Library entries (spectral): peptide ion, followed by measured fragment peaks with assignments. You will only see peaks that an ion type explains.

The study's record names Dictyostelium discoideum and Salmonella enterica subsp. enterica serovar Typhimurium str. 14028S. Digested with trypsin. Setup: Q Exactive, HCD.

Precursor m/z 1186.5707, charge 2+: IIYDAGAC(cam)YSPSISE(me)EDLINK
129.102 <138> y1-H2O
136.075 <275> imm(Y)
147.112 <98> y1
199.179 <708> a2
227.174 <575> b2
244.091 <93> internal DAG
244.128 <80> y2-NH3
261.154 <498> y2
279.097 <191> internal YD
289.095 <97> internal GAC(cam)
315.129 <208> internal DAGA
350.133 <242> internal YDA
360.132 <74> internal AGAC(cam)
374.238 <182> y3
390.237 <84> b3
392.180 <221> internal IYD
407.153 <92> internal YDAG
411.132 <89> internal C(cam)YS
463.216 <288> internal IYDA
475.161 <167> internal SE(me)ED
487.321 <178> y4
505.263 <184> b4
576.294 <100> b5
602.347 <222> y5
633.321 <132> b6
704.357 <148> b7
731.388 <135> y6
874.445 <121> y7
961.478 <506> y8
1258.647 <1000> y11
1345.680 <570> y12
1508.737 <294> y13
1668.765 <239> y14
1796.824 <165> y16
Certainty: 0.90

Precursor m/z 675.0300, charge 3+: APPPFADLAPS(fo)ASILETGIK
120.081 <697> imm(F)
129.102 <131> y1-H2O
130.086 <227> y1-NH3
141.102 <339> a2
147.112 <395> y1
169.097 <316> b2
185.091 <208> internal PS(fo)-CO
201.123 <105> y4-NH3^2
213.085 <208> internal PS(fo)
229.118 <203> internal DL
317.216 <94> y3
371.154 <89> internal PS(fo)AS
418.263 <448> y4
439.231 <206> internal PPPF
510.266 <360> b5
528.240 <319> internal PPFAD
547.305 <431> y5
572.311 <546> y11^2
660.390 <1000> y6
696.328 <550> b7
773.468 <254> y7
809.413 <597> b8
860.498 <324> y8
880.451 <822> b9
928.001 <85> y18^2
931.536 <289> y9
967.529 <203> y19-H2O^2
1028.558 <99> y10-H2O
1046.570 <370> y10
1143.625 <502> y11
Certainty: 0.90